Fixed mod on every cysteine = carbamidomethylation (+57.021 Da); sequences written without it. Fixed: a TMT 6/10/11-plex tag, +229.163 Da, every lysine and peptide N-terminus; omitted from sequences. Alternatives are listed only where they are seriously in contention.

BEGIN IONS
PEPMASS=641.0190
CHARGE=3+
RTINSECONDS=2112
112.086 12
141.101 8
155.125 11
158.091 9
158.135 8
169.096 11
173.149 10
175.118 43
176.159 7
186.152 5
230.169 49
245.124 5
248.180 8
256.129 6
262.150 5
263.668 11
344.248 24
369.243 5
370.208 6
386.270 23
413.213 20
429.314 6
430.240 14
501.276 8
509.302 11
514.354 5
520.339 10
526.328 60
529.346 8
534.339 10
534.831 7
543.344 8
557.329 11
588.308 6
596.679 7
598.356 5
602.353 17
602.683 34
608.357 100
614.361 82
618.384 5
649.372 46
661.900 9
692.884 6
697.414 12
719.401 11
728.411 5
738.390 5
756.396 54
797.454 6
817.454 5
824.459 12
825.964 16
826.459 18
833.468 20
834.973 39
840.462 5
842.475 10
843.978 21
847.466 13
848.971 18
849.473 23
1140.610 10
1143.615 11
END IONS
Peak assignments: 112.086 [immonium R-NH3]; 141.101 [internal PA-CO]; 158.091 [y1-NH3]; 169.096 [internal PA]; 175.118 [y1]; 230.169 [intact tag]; 245.124 [y2-NH3]; 256.129 [internal PAS]; 262.150 [y2]; 263.668 [b3-H3PO4^2]; 386.270 [b1]; 413.213 [y4-NH3]; 429.314 [a2]; 430.240 [y4]; 501.276 [y5]; 526.328 [b3-H3PO4]; 534.339 [b6-H3PO4^2]; 557.329 [y9^2]; 588.308 [y6]; 608.357 [prec-H3PO4^3]; 618.384 [b8-H3PO4^2]; 649.372 [y11^2]; 661.900 [b9-H3PO4^2]; 697.414 [b10-H3PO4^2]; 719.401 [y13-H3PO4^2]; 738.390 [y8-H2O]; 756.396 [y8]
First choice: RAS[+79.9663]PSKPASAPASR
How sure: 0.99
Explained intensity: 52%
Bonds covered: 9 of 13
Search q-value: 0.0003
Source protein: Microtubule-associated protein 4 (MAP4, P27816)
Stretches of unproven order: A2-S3, P4-S5, P7-A8, P11-A12

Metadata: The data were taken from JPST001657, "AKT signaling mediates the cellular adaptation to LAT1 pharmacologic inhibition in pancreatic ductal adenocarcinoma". Source species: Homo sapiens. Enzyme: trypsin. The spectra were recorded on Q Exactive.